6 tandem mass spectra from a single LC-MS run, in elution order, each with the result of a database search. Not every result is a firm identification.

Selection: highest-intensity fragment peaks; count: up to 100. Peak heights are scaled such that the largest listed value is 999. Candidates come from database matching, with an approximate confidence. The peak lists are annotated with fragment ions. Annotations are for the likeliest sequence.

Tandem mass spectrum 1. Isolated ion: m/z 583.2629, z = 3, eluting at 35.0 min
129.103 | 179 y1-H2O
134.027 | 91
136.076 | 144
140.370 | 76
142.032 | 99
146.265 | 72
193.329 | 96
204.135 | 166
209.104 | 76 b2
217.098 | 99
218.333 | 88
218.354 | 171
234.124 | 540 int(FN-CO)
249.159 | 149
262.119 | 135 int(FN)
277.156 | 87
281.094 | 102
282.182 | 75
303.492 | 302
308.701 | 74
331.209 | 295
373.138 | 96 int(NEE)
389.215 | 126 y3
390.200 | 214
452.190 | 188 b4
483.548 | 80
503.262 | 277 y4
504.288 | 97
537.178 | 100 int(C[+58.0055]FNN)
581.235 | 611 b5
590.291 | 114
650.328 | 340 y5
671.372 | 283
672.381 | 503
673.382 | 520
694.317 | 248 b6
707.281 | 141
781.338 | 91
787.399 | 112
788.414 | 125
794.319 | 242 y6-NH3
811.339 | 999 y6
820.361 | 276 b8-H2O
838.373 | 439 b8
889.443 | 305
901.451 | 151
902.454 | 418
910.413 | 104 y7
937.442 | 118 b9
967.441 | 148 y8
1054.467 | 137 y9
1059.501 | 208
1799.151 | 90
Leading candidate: AHNEEISGVC[+58.0055]FNNQK, strong
From protein: Periodic tryptophan protein 1 homolog (nclb, A1Z8D0); Precursor neutral mass: 1746.767 Da

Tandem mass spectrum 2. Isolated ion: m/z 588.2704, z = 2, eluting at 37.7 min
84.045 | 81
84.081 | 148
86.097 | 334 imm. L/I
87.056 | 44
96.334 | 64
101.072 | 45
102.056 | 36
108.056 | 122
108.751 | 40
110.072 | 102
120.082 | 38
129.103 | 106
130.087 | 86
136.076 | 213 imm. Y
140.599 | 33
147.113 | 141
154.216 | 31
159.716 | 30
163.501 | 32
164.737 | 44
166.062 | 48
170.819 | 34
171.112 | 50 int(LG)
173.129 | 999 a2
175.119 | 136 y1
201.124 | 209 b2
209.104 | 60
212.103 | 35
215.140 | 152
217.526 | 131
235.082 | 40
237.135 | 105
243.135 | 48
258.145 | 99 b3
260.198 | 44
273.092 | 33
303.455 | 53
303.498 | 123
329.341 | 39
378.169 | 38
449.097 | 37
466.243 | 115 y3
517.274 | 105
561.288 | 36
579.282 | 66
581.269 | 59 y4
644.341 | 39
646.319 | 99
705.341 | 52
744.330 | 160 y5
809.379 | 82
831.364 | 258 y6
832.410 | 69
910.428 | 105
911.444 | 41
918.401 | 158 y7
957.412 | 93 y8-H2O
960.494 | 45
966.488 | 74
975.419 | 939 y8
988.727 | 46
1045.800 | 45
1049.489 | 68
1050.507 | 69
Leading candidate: SLGSSYDW[Trp->Kynurenin]TR, strong
Calculated mass: 1174.5255 Da; Precursor error: +0.7 ppm; Precursor neutral mass: 1174.526 Da

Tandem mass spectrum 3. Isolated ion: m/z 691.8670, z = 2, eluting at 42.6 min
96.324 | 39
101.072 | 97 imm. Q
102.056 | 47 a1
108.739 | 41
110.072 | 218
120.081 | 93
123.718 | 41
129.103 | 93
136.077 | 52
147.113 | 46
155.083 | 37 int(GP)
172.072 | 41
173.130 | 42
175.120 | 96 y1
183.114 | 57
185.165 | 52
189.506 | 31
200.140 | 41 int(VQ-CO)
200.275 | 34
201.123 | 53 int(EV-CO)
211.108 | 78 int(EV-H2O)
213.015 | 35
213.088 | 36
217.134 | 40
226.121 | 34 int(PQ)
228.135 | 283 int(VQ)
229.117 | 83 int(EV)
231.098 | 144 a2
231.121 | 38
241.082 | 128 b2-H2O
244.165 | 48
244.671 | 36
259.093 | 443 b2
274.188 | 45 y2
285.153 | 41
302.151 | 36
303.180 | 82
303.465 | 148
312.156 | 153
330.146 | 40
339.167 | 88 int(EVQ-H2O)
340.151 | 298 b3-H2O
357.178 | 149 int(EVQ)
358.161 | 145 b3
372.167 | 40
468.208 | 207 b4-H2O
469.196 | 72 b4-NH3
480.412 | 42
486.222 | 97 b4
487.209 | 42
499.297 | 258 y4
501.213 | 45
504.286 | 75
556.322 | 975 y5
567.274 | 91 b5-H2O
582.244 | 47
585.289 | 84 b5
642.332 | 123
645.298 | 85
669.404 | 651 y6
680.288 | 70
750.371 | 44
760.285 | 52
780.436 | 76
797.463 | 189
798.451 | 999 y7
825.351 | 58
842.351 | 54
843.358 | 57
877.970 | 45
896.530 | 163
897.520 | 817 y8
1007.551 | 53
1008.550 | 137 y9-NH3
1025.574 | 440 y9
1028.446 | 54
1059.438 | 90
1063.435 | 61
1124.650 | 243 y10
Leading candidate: EEVQVQ[Deamidated]LGPQVR, very strong
Calculated mass: 1381.7201 Da; Precursor error: -0.5 ppm; From protein: Small ribosomal subunit protein uS11A (RpS14a, C0HKA0); Precursor neutral mass: 1381.719 Da

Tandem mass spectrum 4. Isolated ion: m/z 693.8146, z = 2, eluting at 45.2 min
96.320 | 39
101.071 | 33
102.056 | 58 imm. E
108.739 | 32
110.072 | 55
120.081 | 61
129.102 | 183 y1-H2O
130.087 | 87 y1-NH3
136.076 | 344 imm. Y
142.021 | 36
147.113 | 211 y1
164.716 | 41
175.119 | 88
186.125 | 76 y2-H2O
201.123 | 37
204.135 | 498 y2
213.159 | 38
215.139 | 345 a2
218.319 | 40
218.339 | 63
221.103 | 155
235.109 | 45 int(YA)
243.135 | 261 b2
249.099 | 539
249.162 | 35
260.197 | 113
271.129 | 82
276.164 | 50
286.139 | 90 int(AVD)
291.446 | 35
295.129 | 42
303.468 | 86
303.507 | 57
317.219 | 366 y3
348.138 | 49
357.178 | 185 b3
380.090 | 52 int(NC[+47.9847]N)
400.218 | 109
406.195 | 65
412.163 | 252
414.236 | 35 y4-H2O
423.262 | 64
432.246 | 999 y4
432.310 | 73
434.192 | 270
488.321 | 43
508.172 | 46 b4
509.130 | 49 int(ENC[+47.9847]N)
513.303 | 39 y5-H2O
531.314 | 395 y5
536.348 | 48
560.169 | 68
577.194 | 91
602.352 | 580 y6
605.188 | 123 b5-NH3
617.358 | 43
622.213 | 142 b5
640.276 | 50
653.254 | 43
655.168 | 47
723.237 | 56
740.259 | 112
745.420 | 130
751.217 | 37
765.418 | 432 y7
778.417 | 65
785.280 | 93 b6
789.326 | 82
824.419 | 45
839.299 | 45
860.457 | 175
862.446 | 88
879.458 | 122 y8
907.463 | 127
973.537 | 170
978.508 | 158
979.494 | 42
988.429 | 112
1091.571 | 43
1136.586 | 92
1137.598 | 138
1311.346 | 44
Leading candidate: LENC[+47.9847]NYAVDLGK, weak
Precursor neutral mass: 1385.615 Da

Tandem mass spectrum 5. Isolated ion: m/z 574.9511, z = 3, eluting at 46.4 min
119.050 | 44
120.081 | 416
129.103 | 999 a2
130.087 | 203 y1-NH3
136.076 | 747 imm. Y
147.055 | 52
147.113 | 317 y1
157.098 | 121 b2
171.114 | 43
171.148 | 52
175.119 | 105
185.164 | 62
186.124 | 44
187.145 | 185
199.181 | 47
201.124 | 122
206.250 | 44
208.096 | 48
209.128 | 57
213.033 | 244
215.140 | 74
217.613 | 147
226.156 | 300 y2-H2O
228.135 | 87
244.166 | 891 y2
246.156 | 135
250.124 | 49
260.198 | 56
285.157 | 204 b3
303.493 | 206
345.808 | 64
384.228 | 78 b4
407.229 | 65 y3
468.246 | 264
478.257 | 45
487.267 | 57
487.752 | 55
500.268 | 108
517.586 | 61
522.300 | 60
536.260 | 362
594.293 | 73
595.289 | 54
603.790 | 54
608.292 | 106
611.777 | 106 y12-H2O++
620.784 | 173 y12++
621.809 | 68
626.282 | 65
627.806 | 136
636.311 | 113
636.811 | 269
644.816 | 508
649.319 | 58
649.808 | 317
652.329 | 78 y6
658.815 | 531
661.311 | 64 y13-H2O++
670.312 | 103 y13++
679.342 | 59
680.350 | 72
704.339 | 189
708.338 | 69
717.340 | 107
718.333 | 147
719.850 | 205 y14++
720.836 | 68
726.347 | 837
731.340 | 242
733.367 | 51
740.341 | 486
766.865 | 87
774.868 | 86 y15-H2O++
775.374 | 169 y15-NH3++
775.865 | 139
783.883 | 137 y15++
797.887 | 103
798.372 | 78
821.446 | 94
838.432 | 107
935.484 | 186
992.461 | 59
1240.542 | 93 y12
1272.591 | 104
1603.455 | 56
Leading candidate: GVQVVPIAPGDGSTYPK + a calcium ion in place of two protons (+37.947 Da) (site open), strong
From protein: Peptidyl-prolyl cis-trans isomerase Fkbp12 (Fkbp12, P48375); Precursor neutral mass: 1721.831 Da

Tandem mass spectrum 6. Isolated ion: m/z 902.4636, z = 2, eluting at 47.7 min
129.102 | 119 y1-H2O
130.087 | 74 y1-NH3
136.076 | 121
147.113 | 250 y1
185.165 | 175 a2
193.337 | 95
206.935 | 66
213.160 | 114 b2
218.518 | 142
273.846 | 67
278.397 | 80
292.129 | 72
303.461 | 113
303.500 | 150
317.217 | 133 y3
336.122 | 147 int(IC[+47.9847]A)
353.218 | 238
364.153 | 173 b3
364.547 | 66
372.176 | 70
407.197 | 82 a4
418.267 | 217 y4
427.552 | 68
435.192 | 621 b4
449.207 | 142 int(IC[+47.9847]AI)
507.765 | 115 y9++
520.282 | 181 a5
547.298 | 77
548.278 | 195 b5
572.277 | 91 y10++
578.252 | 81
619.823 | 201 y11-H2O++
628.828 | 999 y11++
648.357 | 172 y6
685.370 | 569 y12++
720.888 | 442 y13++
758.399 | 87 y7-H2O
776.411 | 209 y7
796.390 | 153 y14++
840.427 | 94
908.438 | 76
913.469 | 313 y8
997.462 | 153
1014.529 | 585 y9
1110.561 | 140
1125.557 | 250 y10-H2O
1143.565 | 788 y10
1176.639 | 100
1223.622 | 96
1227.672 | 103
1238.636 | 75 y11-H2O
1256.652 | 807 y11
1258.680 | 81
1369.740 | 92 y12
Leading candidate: VIC[+47.9847]AILETHQTETGIK, weak
Precursor neutral mass: 1802.913 Da

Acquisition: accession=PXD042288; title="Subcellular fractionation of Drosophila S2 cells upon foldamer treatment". The specimen is from Drosophila melanogaster. Conditions of this sample: material: cultured cells; medium: Schneider's Drosophila medium; time: 48 h. Cleaved with trypsin. How were the spectra acquired? On Q Exactive HF, using HCD.